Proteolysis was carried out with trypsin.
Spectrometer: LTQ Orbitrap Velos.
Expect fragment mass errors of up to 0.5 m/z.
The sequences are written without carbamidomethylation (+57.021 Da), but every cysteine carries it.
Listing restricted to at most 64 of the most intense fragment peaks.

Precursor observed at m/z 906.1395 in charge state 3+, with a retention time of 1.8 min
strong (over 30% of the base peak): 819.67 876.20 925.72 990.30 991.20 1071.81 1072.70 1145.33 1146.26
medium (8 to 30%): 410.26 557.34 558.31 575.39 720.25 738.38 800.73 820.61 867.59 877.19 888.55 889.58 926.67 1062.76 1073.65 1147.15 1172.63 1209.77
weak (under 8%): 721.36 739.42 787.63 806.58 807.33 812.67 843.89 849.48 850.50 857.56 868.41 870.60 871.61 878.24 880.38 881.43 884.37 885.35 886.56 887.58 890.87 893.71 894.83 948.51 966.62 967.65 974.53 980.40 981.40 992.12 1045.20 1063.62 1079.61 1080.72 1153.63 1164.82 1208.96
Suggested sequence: EGLQFYEVIPVALIVAGTQM[Oxidation]ATGHR
Conf.: highly likely, 90%
Next best: n/a
Mods: oxidation on M20 | Formula: C122H194N32O36S | Error: -3.2 ppm | Matched intensity: 53% | Backbone bonds with an ion: 7 of 24 | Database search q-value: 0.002 | Observed mass: 2715.397 Da
Peak assignments:
- 410.26: b4-H2O+
- 557.34: b5-H2O+
- 558.31: b5-H2O+ isotope
- 575.39: b5+
- 720.25: b6-H2O+
- 738.38: b6+
- 739.42: b6+ isotope
- 819.67: y16++
- 867.59: b7+ or y17-NH3++
- 876.20: y17++
- 925.72: y18++
- 948.51: b8-H2O+
- 966.62: b8+
- 967.65: b8+ isotope
- 974.53: y9+
- 990.30: y19++
- 1062.76: y20-H2O++
- 1071.81: y20++
- 1145.33: y21++